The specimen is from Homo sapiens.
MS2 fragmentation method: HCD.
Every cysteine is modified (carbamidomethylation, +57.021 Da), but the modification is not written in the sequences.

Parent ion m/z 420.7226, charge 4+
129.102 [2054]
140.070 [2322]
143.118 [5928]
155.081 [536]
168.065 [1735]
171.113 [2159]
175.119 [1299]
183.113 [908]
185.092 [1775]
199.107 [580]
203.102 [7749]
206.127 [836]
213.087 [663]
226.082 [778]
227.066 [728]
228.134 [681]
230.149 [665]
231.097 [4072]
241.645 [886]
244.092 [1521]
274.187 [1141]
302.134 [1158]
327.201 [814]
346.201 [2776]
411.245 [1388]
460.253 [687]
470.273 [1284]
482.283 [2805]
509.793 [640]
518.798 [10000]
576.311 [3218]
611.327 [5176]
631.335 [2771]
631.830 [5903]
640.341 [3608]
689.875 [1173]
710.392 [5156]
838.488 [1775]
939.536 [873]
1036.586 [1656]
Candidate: TEAVQDPTKVEAHVR - 99%
PTMs: none
Theoretical neutral mass: 1678.8638 Da
Error: -1.5 ppm
Explained intensity: 88%
Source protein: U4/U6 small nuclear ribonucleoprotein Prp3 (PRPF3, O43395)
Protein positions: 487-501
Protein's organism: Homo sapiens
Observed mass: 1678.861 Da
Order taken from the database: T1-E2
Peak identities: 175.119 y1; 274.187 y2; 411.245 y3; 206.127 y3++; 482.283 y4; 241.645 y4++; 611.327 y5; 710.392 y6; 838.488 y7; 939.536 y8; 470.273 y8++; 1036.586 y9; 518.798 y9++; 346.201 y9+++; 576.311 y10++; 640.341 y11++; 689.875 y12++; 460.253 y12+++; 231.097 b2; 302.134 b3; 509.793 y9-H2O++; 631.335 y11-H2O++; 631.830 y11-NH3++; 213.087 b2-H2O; 203.102 a2; 143.118 int. AV-CO; 171.113 int. AV; 199.107 int. PT; 228.134 int. VQ; 230.149 int. TK; 244.092 int. QD; 327.201 int. PTK